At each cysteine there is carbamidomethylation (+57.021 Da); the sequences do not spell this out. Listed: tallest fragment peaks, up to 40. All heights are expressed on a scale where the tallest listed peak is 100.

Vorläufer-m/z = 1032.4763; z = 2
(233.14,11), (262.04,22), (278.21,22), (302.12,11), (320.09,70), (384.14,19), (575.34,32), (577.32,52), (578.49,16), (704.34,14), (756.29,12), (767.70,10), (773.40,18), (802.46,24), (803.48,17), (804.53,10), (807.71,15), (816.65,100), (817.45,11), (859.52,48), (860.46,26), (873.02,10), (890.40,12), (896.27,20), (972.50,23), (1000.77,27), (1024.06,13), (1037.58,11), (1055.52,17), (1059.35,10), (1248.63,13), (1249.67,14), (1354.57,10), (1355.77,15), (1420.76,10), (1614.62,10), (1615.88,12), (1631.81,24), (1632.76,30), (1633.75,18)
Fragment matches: [(278.21, "y2+"), (302.12, "b3-H2O+"), (320.09, "b3+"), (577.32, "y5+"), (578.49, "y5+ iso1"), (802.46, "y7+"), (816.65, "y15++"), (859.52, "y8+"), (860.46, "y8+ iso1"), (873.02, "y16++"), (972.50, "y9+"), (1248.63, "y11+"), (1420.76, "y13+"), (1631.81, "y15+"), (1632.76, "y15+ iso1")]
Best match: DGM(ox)LPNGDFELGPKPSDMK, probability 99%
Modified residues: oxidation on M3
Elemental formula: C88H138N22O31S2
Error: +2.0 ppm
Explained intensity: 56%
Bonds covered: 9 of 18
Precursor neutral mass: 2062.938 Da

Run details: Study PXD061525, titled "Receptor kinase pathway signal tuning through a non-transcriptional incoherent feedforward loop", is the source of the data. Sample organism: Arabidopsis thaliana. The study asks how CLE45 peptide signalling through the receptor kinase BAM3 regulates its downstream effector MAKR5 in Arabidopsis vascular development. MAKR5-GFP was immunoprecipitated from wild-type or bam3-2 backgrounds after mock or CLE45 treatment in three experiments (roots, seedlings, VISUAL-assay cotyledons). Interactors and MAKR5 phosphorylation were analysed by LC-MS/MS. Anti-GFP immunoprecipitation of MAKR5-GFP, SDS-PAGE, in-gel trypsin digestion (5 lane slices for shotgun, or MAKR5 band for phospho analysis); nano-LC C18 on an Orbitrap Fusion, DDA top speed, HCD, ion-trap MS2. Enzymatic digestion was performed using trypsin. Spectra from Orbitrap Fusion. The fragment scans are low resolution (about ±0.5 m/z).